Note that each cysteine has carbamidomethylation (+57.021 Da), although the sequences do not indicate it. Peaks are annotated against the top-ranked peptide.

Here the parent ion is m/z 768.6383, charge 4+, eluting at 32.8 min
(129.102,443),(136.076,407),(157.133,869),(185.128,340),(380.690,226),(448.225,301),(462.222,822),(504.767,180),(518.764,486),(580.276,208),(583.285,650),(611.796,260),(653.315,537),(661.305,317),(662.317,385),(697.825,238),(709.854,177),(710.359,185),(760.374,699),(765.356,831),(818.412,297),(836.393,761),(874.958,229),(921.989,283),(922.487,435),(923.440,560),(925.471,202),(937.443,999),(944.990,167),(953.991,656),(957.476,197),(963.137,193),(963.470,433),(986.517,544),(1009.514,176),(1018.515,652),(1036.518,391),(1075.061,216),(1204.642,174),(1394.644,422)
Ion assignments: y1-H2O = 129.10 | immonium Y = 136.08 | a2 = 157.13 | b2 = 185.13 | b7++ = 380.69 | b8++ = 462.22 | b9++ = 518.76 | y5 = 580.28 | b10++ = 583.29 | b11++ = 611.80 | b12-H2O++ = 653.32 | b6 = 661.31 | b12++ = 662.32 | y13++ = 697.83 | b13-H2O++ = 709.85 | b13-H2O++ 13C = 710.36 | b7 = 760.37 | y7 = 765.36 | y15++ = 818.41 | y8 = 836.39 | y16++ = 874.96 | y18-CH4SO++ = 921.99 | y18-CH4SO++ 13C = 922.49 | b8 = 923.44 | y17++ = 925.47 | y9 = 937.44 | b17++ = 944.99 | y18++ = 953.99 | y26+++ = 963.14 | y26+++ 13C = 963.47 | b18-H2O++ = 1009.51 | b18++ = 1018.52 | b9 = 1036.52 | y20++ = 1075.06 | y13 = 1394.64
Putative peptide: ALSDHHVYLEGTLLKPNM[Oxidation]VTAGQACTTK
Posterior probability: 0.99
Formula: C132H215N37O43S2
Mass error: +0.8 ppm
Backbone bonds with an ion: 16 of 27
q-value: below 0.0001
Residues whose order the peaks leave open: A1-L2, S3-H6, L14-K15, P16-N17, G22-Q23, A24-K28

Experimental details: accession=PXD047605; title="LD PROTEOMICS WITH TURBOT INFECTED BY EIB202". The biological material was derived from Scophthalmus maximus. Experimental condition: material: liver lipid droplets; time: 48 hours post-injection; treatment: PBS injection (control). The enzyme used for digestion was trypsin. Acquired on Q Exactive HF with HCD.